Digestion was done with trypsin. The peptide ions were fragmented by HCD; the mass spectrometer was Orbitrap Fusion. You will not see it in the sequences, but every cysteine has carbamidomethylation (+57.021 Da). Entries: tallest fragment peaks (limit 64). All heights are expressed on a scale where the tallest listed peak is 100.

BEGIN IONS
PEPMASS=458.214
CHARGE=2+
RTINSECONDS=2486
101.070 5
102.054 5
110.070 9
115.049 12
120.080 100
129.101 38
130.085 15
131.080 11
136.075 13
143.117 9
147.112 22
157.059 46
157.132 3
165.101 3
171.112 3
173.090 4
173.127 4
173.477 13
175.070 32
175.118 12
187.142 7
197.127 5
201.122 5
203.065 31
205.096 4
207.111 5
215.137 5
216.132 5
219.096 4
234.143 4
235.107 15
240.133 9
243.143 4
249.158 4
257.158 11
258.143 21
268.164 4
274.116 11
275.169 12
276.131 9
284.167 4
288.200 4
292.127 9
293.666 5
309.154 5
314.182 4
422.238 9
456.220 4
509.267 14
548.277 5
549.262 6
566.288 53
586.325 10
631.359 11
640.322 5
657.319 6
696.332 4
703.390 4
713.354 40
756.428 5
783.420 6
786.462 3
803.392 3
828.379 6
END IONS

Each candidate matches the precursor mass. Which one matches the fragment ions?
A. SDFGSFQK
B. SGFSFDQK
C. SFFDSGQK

SDFGSFQK, choice A. Matches (b and y ions) = 8 for A, 4 for B and 4 for C.

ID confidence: 99%
Peak annotations:
mz,ion
101.070,immonium Q
120.080,immonium F
129.101,y1-H2O
130.085,y1-NH3
147.112,y1
175.070,a2
203.065,b2
205.096,internal FG
207.111,internal SF-CO
235.107,internal SF
257.158,y2-H2O
258.143,y2-NH3
274.116,internal FGS-H2O
275.169,y2
276.131,internal FQ
292.127,internal FGS
422.238,y3
509.267,y4
548.277,y5-H2O
549.262,y5-NH3
566.288,y5
696.332,y6-NH3
713.354,y6
828.379,y7